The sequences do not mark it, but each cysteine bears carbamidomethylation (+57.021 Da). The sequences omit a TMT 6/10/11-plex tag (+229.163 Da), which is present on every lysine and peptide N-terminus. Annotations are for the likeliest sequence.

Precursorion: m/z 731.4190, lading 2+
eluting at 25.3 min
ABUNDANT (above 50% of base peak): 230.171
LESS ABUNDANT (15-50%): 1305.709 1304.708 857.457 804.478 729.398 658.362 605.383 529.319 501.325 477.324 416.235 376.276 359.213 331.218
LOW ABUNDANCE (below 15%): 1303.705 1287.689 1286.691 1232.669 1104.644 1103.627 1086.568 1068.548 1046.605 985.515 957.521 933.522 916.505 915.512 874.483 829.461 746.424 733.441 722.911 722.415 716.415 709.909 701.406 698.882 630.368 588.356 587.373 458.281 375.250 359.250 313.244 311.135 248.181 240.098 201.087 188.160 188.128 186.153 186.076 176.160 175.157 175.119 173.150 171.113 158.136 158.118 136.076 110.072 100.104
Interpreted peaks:
m/z 230.171: intact tag
m/z 376.276: y1
m/z 658.362: b4
m/z 359.213: b1
m/z 477.324: y2
m/z 416.235: b2
m/z 529.319: b3
m/z 331.218: a1
m/z 501.325: a3
m/z 804.478: y5
m/z 857.457: b6
m/z 605.383: y3
m/z 729.398: b5
m/z 722.911: precursor-NH3++
m/z 630.368: a4
m/z 985.515: b7
m/z 1103.627: y8
m/z 733.441: y4
m/z 933.522: y6
m/z 588.356: y3-NH3
m/z 722.415: precursor-H2O++
m/z 716.415: y4-NH3
m/z 829.461: a6
m/z 1086.568: b8
m/z 957.521: a7
m/z 1068.548: b8-H2O
m/z 587.373: y3-H2O
m/z 1046.605: y7
m/z 915.512: y6-H2O
m/z 701.406: a5
m/z 359.250: y1-NH3
m/z 171.113: internal GL
m/z 201.087: internal EA
Ranking:
- EGLEAQQTK (99%)
Formula: C57[13C]8H110N14[15N]2O21; Precursor mass error: -0.4 ppm; Intensity explained: 75%; Organism: Mus musculus; Order not shown by the fragments: none

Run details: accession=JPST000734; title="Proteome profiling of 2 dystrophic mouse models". Species of origin: Mus musculus. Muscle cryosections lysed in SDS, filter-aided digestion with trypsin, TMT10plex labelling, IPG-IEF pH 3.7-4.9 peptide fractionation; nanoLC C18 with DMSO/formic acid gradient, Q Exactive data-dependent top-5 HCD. Sample details: strain: C57BL/6 background; material: tibialis anterior muscle; health: mixed: healthy and Duchenne muscular dystrophy models; multiplexed genotypes: wild type, mdx, mdx52 (3 mice each); fraction: IEF fraction 45. Protease: trypsin. Fragment spectra were generated by HCD and measured on Q Exactive.